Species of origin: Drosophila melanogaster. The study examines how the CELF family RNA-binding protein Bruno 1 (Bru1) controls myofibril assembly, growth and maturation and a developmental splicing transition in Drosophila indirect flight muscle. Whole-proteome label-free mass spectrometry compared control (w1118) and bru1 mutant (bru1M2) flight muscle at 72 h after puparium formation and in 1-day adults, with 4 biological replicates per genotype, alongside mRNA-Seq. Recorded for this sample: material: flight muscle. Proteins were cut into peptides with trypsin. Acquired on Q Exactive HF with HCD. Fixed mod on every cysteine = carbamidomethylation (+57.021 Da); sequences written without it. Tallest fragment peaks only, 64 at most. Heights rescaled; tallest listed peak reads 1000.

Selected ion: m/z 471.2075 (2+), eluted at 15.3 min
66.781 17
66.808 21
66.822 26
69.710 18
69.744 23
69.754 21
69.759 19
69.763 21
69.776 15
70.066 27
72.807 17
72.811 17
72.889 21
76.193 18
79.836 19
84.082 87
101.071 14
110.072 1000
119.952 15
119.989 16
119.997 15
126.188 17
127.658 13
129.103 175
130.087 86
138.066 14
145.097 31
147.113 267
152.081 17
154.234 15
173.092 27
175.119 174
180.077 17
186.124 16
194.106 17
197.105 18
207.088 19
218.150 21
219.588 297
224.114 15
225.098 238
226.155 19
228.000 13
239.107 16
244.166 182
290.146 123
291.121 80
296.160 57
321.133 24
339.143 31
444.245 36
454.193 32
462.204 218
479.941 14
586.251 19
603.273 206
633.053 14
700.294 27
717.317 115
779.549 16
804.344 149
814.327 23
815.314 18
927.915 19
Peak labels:
| m/z | ion |
|---|---|
| 175.12 | y(1) |
| 290.15 | y(2) |
| 603.27 | y(5) |
| 717.32 | y(6) |
| 804.34 | y(7) |
| 225.10 | b(2) |
| 339.14 | b(3) |
| 586.25 | y(5)-NH3 |
| 700.29 | y(6)-NH3 |
| 207.09 | b(2)-H2O |
| 321.13 | b(3)-H2O |
| 197.11 | a(2) |
| 462.20 | precursor-H2O^2 |
| 70.07 | Imm-P |
| 110.07 | Imm-H |
Peptide call: HSNPSEDR (confidence 99%)
Calculated mass: 940.3999 Da
Precursor error: +0.6 ppm
Source protein: GM01519p (Pld3, Q9VIF2)
Residues: 382-389
Precursor neutral mass: 940.400 Da
Order not fixed by the main ion series: P4-E6